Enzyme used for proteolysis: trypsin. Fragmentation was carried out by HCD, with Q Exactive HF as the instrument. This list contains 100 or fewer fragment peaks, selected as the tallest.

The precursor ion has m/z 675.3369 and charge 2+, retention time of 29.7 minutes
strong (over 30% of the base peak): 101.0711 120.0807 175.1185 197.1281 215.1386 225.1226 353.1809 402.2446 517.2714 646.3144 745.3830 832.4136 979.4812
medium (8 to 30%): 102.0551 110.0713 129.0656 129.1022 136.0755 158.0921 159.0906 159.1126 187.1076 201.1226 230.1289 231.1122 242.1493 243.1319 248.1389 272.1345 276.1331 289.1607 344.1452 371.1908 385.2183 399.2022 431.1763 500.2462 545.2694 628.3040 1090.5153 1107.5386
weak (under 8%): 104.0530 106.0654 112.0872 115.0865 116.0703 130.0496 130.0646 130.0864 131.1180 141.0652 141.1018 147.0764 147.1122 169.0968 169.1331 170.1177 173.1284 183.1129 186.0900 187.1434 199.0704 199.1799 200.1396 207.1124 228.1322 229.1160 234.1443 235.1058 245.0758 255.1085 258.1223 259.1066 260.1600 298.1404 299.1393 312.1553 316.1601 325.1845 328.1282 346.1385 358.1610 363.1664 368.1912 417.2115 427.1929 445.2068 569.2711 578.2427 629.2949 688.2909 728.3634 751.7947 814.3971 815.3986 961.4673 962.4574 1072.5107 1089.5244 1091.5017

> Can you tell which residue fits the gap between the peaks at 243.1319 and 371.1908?
With a residue mass of 128.0586, glutamine (Q) matches the gap of 128.0589.

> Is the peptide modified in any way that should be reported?
No, none.

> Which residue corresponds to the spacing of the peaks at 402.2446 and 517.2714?
The gap amounts to 115.0268; the matching residue is aspartate (D) at residue mass 115.0269.

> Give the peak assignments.
175.1185	y1 +R
289.1607	y2 +N
402.2446	y3 +I
517.2714	y4 +D
646.3144	y5 +E
745.3830	y6 +V
832.4136	y7 +S
979.4812	y8 +F
1107.5386	y9 +Q
243.1319	b2 +EL
371.1908	b3 +Q
158.0921	y1-NH3
272.1345	y2-NH3
385.2183	y3-NH3
628.3040	y5-H2O
814.3971	y7-H2O
961.4673	y8-H2O
962.4574	y8-NH3
1089.5244	y9-H2O
1090.5153	y9-NH3
545.2694	y9-H2O++
225.1226	b2-H2O
353.1809	b3-H2O
500.2462	b4-H2O
815.3986	b7-H2O
102.0551	a1
215.1386	a2
159.1126	internal-SV-CO
169.0968	internal-SV-H2O
187.1076	internal-SV
200.1396	internal-IN-CO
201.1226	internal-VE-CO
207.1124	internal-FS-CO
228.1322	internal-IN
229.1160	internal-VE
235.1058	internal-FS
242.1493	internal-LQ
245.0758	internal-ED
248.1389	internal-QF-CO
276.1331	internal-QF
344.1452	internal-VED
358.1610	internal-EDI
363.1664	internal-QFS
431.1763	internal-SVED
101.0711	imm(Q)
112.0872	imm(R-NH3)
120.0807	imm(F)

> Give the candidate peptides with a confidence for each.
ELQFSVEDINR, firm

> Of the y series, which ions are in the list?
y1, y2, y3, y4, y5, y6, y7, y8 and y9.

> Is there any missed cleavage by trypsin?
No, none.